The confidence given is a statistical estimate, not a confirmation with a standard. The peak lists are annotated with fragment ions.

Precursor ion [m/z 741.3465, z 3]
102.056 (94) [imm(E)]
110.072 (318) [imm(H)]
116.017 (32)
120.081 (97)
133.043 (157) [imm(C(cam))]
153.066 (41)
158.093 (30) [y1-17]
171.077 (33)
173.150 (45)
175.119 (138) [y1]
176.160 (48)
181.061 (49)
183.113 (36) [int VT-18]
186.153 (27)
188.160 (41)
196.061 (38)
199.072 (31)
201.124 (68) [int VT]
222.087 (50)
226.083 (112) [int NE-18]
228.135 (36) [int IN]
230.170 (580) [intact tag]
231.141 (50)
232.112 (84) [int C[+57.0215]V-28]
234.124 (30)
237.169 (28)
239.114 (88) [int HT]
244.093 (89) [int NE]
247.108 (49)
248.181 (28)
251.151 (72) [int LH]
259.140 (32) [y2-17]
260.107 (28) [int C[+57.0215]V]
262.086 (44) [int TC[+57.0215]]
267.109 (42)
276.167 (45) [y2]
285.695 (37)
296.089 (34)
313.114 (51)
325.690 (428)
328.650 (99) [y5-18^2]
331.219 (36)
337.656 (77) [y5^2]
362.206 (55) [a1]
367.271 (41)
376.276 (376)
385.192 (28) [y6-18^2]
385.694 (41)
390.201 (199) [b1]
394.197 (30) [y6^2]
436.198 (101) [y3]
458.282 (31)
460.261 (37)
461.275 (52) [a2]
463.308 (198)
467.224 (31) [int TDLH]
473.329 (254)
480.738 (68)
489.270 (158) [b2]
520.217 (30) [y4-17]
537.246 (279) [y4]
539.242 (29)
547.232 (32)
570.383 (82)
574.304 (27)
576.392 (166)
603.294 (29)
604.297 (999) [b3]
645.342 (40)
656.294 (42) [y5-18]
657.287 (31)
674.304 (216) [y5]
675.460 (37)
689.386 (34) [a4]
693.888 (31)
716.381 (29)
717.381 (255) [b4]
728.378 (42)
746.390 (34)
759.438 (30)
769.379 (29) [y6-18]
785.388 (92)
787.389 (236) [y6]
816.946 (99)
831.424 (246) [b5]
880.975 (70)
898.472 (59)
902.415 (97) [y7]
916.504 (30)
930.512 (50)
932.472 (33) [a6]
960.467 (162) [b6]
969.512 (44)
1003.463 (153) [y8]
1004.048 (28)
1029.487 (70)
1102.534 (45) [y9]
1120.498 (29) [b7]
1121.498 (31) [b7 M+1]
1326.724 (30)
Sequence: [+229.1629]-C[+57.0215]VDINEC[+57.0215]VTDLHTC[+57.0215]TR (prob. 0.99)
Modified residues: a TMT 6/10/11-plex tag on the N-terminus, carbamidomethylation on C1, carbamidomethylation on C7 and carbamidomethylation on C14
Theoretical neutral mass: 2221.0129 Da
Intensity explained: 62%
Bond coverage: 15 of 15
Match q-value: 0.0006
Protein match: Fibulin-2 (Fbln2, P37889)
Location: 754-769
Organism: Mus musculus
Precursor neutral mass: 2221.018 Da
Residues whose order the peaks leave open: none

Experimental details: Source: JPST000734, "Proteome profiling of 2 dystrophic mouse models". Taxon: Mus musculus. Proteolysis was carried out with trypsin. Spectra from Q Exactive, fragmentation method HCD.